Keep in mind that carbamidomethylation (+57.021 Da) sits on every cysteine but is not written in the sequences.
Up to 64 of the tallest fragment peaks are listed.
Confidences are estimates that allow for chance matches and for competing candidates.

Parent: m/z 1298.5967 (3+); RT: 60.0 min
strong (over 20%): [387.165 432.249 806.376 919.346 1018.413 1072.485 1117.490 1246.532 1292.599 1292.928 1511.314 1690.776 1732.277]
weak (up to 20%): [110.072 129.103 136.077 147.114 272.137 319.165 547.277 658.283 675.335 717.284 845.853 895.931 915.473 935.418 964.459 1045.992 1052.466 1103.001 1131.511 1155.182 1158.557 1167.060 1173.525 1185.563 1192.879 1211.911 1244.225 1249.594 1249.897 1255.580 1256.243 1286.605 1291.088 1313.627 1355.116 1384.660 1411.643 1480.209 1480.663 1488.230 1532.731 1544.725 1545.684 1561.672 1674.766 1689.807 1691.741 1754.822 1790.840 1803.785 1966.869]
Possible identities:
1. RDDSNESDVVESLDEIYHTGTFAQIHEMQDLGDK - very high, 99%
Modifications: none
Elemental formula: C163H249N45O64S
Share of listed intensity explained: 76%
Taxon: Homo sapiens
Measured neutral mass: 3892.768 Da
Residues the ladder does not order: R1-D2, S4-E6, S7-D8, S12-D14, T21-F22, G32-D33
Ions assigned: 1292.928 = p-17^3, 432.249 = y4, 919.346 = b8, 387.165 = b3, 1292.599 = p-18^3, 1072.485 = y9, 806.376 = y7, 1246.532 = b11, 1117.490 = b10, 1018.413 = b9, 964.459 = y17^2, 1052.466 = b18^2, 1561.672 = b14, 1103.001 = b19^2, 110.072 = imm(H), 935.418 = y8, 1689.807 = y15, 1355.116 = b24^2, 319.165 = y3, 1411.643 = b25^2, 1185.563 = y10, 1167.060 = y20^2, 547.277 = y5, 1790.840 = y16, 1966.869 = b17, 1045.992 = y18^2, 1158.557 = y20-17^2, 1291.088 = b23^2, 1803.785 = b16, 717.284 = b6, 1544.725 = b27^2, 129.103 = y1-18, 147.114 = y1, 1384.660 = y12, 136.077 = imm(Y), 675.335 = y6, 272.137 = b2, 1173.525 = b21-17^2, 845.853 = b15^2, 1488.230 = y26^2, 658.283 = b12-18^2, 1255.580 = b22^2, 1313.627 = y11, 1131.511 = b20^2, 895.931 = y16^2

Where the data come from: The sample comes from Homo sapiens. Cleavage enzyme: trypsin. Dissociation method: HCD.